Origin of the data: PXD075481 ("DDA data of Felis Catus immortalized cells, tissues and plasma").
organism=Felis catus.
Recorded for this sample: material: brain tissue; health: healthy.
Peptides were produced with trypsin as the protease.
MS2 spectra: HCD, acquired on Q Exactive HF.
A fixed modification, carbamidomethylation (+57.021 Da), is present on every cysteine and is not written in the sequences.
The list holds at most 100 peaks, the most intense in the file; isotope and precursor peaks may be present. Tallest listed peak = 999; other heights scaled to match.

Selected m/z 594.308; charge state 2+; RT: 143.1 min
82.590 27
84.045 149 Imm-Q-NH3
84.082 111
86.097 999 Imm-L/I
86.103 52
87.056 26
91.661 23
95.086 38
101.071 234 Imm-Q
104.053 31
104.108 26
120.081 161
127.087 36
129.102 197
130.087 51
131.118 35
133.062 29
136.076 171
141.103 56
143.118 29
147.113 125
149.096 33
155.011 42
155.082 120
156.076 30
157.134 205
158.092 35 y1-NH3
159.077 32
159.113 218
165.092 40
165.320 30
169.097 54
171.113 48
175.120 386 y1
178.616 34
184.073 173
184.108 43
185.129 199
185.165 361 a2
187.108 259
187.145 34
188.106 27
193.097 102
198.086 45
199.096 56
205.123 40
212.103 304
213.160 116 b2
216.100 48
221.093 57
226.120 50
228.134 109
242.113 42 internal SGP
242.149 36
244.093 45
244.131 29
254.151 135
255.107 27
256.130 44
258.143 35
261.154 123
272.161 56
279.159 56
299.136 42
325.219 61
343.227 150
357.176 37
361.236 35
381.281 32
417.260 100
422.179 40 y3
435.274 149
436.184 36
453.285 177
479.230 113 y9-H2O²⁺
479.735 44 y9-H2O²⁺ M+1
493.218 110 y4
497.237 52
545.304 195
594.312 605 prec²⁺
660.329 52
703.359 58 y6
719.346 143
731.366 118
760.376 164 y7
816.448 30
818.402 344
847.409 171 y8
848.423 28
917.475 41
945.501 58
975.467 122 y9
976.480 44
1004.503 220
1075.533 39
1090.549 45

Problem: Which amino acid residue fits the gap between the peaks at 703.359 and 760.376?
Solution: The gap equals 57.017 and corresponds to glycine (G), which has a residue mass of 57.021.

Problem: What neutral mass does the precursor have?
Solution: Result 1186.601 Da; calc: (m/z − 1.00728) × 2.

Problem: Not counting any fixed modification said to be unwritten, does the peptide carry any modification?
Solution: Negative.

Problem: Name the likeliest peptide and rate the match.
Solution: LVQSGPLASCR - high
Probably mixed in: LASVSADAEVAR [z=2] - 185.129 (b2); 272.161 (b3); 545.304 (y5); 660.329 (y6); 731.366 (y7); 818.402 (y8); 1004.503 (y10); 1075.533 (y11)